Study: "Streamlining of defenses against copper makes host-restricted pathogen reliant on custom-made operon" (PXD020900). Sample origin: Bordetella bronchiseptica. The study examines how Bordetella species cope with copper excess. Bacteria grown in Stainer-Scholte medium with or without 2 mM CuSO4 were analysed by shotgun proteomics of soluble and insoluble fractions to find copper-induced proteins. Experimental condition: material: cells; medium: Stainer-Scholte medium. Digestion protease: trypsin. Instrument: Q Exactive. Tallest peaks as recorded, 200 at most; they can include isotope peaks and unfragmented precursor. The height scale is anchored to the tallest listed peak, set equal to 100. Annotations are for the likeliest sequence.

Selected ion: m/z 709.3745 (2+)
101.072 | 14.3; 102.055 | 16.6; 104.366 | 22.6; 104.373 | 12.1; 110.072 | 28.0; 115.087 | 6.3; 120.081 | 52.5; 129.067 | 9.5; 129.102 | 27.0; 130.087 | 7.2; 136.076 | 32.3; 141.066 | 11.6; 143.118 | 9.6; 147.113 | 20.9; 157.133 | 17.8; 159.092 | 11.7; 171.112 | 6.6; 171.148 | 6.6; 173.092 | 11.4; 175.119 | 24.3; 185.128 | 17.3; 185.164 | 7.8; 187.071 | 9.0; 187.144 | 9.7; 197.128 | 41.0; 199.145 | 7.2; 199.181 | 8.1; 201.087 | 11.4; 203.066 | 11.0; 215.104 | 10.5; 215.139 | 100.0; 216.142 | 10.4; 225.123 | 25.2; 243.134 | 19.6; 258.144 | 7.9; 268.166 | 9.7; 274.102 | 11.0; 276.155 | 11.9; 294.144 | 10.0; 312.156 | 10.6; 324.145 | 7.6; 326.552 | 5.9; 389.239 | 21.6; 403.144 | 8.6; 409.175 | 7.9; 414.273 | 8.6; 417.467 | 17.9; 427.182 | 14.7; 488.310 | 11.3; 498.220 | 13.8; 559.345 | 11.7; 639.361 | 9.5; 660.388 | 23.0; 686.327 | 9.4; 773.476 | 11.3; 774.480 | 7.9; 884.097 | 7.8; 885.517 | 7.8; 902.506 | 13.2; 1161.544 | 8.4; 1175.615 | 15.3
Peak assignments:
ion	m/z
a(1)+	102.055
y(1)-H2O+	129.102
y(1)-NH3+	130.087
y(1)+	147.113
a(2)+	215.139
a(2)+ 13C	216.142
b(2)-H2O+	225.123
b(2)+	243.134
y(2)-H2O+	258.144
int(SDA)	274.102
y(2)+	276.155
b(3)-H2O+	312.156
y(3)+	389.239
int(SDAE)	403.144
b(4)-H2O+	427.182
y(4)+	488.310
b(5)-H2O+	498.220
y(5)+	559.345
y(6)+	660.388
y(7)+	773.476
y(7)+ 13C	774.480
y(11)+	1175.615
Rank 1: ELSDAEITAVIEK (prob. 99%)
Modifications: none
Elemental formula: C61H104N14O24
Calculated monoisotopic mass: 1416.7348 Da
Precursor error: -0.2 ppm
Backbone bonds with an ion: 8 of 12
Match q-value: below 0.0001
Measured neutral mass: 1416.734 Da
Order taken from the database: E1-L2, S3-E6